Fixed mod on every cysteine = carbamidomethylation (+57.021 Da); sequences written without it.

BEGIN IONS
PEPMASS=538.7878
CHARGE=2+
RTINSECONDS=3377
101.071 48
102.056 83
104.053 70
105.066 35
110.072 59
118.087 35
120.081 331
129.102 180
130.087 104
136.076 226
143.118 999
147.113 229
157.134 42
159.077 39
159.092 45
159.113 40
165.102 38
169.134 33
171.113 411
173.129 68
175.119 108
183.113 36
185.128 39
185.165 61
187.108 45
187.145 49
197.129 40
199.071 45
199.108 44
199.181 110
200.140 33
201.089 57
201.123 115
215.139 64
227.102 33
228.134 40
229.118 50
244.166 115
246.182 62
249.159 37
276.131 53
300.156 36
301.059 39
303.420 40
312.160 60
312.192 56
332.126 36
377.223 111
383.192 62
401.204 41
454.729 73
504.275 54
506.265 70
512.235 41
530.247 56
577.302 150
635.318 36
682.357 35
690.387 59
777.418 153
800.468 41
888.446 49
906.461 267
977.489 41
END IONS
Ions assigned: y1 147.113; y4 506.265; y5 577.302; y6 690.387; y7 777.418; y8 906.461; b2 171.113; b3 300.156; y1-H2O 129.102; y1-NH3 130.087; y8-H2O 888.446; a2 143.118; internal LA-CO 157.134; internal SL-CO 173.129; internal SL-H2O 183.113; internal LA 185.128; internal SL 201.123; internal DL 229.118; internal ESLA 401.204; immonium E 102.056; immonium M 104.053
Best candidate: LGESLAMDLK (moderate); or VAEAMDSLLK (very low)

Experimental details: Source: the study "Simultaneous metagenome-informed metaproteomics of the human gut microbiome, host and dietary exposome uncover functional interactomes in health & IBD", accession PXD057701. The study covers Homo sapiens and Mus musculus. Digested with trypsin. Precursor fragmentation: HCD.